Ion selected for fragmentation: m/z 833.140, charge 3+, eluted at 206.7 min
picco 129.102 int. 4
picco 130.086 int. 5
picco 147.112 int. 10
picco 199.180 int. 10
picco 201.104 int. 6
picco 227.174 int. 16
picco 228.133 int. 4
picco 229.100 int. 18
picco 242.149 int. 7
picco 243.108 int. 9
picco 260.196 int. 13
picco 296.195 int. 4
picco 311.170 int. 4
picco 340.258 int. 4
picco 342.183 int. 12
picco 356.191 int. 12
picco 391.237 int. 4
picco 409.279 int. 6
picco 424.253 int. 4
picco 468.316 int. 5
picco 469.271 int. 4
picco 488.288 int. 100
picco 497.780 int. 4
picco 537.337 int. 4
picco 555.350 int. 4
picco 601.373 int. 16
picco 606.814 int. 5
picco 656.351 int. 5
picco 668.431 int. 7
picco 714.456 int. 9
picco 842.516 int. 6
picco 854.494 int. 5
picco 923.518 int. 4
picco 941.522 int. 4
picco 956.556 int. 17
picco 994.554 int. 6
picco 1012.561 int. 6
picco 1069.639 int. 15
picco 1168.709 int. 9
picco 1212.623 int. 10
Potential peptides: {"LLLQSIGESAMSVVLNQLLPMIK": 0.99}
Modified residues: none | Molecular formula: C112H197N27O32S2 | Calculated mass: 2496.4059 Da | Intensity explained: 91% | Protein match: Sec1 family domain-containing protein 2 (SCFD2, Q8WU76) | Location: 434-456 | Protein's organism: Homo sapiens | Observed mass: 2496.398 Da | Order not shown by the fragments: G7-E8, M11-V13
Fragment assignments: y1-H2O 129.102, y1-NH3 130.086, y1 147.112, a2 199.180, int PM-CO 201.104, b2 227.174, int LN 228.133, int PM 229.100, int LQ 242.149, int NQ 243.108, y2 260.196, b3 340.258, int LPM 342.183, int LNQ 356.191, y3 391.237, b4 468.316, y4 488.288, b5-H2O 537.337, b5 555.350, y5 601.373, b6 668.431, y6 714.456, y7 842.516, b8 854.494, b9-H2O 923.518, b9 941.522, y8 956.556, b10-H2O 994.554, b10 1012.561, y9 1069.639, y10 1168.709, b12-H2O 1212.623

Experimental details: Species: Homo sapiens. Digestion: trypsin. Ion dissociation was performed by HCD.